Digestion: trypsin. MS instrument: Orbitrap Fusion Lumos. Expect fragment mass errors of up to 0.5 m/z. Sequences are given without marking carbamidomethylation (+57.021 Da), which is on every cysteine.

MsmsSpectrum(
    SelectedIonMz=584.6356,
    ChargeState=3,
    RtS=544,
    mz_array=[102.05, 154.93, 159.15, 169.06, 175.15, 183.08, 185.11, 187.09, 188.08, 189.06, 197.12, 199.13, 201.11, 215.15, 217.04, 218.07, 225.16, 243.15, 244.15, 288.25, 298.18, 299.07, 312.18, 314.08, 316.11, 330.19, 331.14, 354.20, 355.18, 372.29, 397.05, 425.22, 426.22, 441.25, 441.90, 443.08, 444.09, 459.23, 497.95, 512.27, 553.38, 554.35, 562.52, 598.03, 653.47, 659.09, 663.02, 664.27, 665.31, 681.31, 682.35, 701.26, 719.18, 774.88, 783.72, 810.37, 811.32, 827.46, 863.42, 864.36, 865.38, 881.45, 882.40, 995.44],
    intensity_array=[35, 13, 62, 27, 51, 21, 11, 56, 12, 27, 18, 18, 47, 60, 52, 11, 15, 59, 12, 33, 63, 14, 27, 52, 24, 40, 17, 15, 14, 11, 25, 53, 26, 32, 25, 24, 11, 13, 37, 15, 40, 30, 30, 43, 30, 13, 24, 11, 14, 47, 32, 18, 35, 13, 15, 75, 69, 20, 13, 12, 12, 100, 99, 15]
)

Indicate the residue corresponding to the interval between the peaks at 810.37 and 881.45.
It works out to 71.08, which fits alanine (A) (residue mass 71.04).

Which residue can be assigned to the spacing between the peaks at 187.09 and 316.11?
The spacing of 129.02 matches glutamate (E), whose residue mass is 129.04.

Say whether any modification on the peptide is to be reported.
None.

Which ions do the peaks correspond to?
y1	175.15
y2	288.25
y3	425.22
y4	553.38
y5	681.31
y6	810.37
y7	881.45
y7++	441.25
y8++	497.95
y9++	562.52
y10++	598.03
y12++	719.18
y13++	783.72
b2	187.09
b3	316.11
y7-H2O	863.42
y11-H2O++	653.47
b2-H2O	169.06
b3-H2O	298.18
a2	159.15
b12++ or y5-NH3	664.27

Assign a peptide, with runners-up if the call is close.
VSELEAELAEQQHLR - 0.99

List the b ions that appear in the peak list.
b2 and b3.

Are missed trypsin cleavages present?
Missed cleavages: none.

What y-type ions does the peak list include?
y1, y2, y3, y4, y5, y6, y7, y8, y9, y10, y12 and y13.